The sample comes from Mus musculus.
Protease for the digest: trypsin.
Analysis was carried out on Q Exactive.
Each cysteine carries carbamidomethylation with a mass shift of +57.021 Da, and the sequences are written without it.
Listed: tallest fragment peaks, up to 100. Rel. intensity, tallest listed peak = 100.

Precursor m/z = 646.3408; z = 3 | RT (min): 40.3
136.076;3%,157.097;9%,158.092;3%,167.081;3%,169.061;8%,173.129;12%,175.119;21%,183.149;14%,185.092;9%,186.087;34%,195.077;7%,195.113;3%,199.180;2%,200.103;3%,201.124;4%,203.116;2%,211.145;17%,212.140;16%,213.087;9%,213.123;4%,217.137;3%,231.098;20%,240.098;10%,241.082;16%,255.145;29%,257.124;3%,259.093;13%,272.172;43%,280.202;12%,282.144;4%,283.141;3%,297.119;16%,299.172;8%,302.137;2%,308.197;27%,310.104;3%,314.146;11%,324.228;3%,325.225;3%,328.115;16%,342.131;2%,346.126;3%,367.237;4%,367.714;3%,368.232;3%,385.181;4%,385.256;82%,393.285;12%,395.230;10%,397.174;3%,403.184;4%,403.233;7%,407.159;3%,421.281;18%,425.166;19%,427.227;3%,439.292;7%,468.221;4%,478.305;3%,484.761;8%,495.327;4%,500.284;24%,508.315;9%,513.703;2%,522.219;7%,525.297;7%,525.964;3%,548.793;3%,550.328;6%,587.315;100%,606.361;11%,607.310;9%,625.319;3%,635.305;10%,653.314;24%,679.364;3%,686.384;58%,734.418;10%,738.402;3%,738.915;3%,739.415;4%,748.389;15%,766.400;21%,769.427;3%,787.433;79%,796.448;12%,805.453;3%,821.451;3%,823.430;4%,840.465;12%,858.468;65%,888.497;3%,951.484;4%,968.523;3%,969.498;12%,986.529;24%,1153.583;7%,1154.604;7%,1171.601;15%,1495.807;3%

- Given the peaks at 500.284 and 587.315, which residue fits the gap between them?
  A residue mass of 87.032, that of serine (S), matches the observed gap of 87.031.

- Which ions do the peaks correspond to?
  175.12 = y(1), 272.17 = y(2), 385.26 = y(3), 500.28 = y(4), 587.32 = y(5), 686.38 = y(6), 787.43 = y(7), 858.47 = y(8), 986.53 = y(9), 1171.60 = y(11), 796.45 = y(15)++, 259.09 = b(2), 346.13 = b(3), 653.31 = b(6), 766.40 = b(7), 951.48 = b(9), 158.09 = y(1)-NH3, 255.15 = y(2)-NH3, 368.23 = y(3)-NH3, 769.43 = y(7)-H2O, 840.47 = y(8)-H2O, 968.52 = y(9)-H2O, 969.50 = y(9)-NH3, 484.76 = y(9)-H2O++, 548.79 = y(10)-H2O++, 738.92 = y(14)-H2O++, 241.08 = b(2)-H2O, 328.12 = b(3)-H2O, 425.17 = b(4)-H2O, 522.22 = b(5)-H2O, 635.31 = b(6)-H2O, 748.39 = b(7)-H2O, 231.10 = a(2), 625.32 = a(6), 738.40 = a(7), 157.10 = int SP-CO, 167.08 = int SP-H2O, 173.13 = int TV-CO, 183.15 = int PL-CO, 185.09 = int SP, 186.09 = int GQ, 195.11 = int PP, 200.10 = int QA, 201.12 = int TV, 211.15 = int PL, 257.12 = int QQ, 282.14 = int SPP, 299.17 = int IGQ, 302.14 = int VSD, 308.20 = int PPL, 314.15 = int GQQ, 324.23 = int PLI, 385.18 = int GQQA, 395.23 = int SPPL, 403.18 = int TVSD, 421.28 = int PPLI, 478.31 = int PPLIG, 606.36 = int PPLIGQ, 739.42 = y(14)-H2O++ 13C

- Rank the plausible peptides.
  EESPPLIGQQATVSDIPR, probability 99%

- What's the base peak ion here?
  m/z 587.315 is y(5): the last 5 residues (SDIPR), charge 1+.

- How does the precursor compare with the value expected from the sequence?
  Expected m/z 646.3373; deviation +5.4 ppm.

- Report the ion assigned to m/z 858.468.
  m/z 858.468 = y(8); the last 8 residues (ATVSDIPR), charge 1+.

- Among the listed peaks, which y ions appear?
  y1, y2, y3, y4, y5, y6, y7, y8, y9, y11 and y15.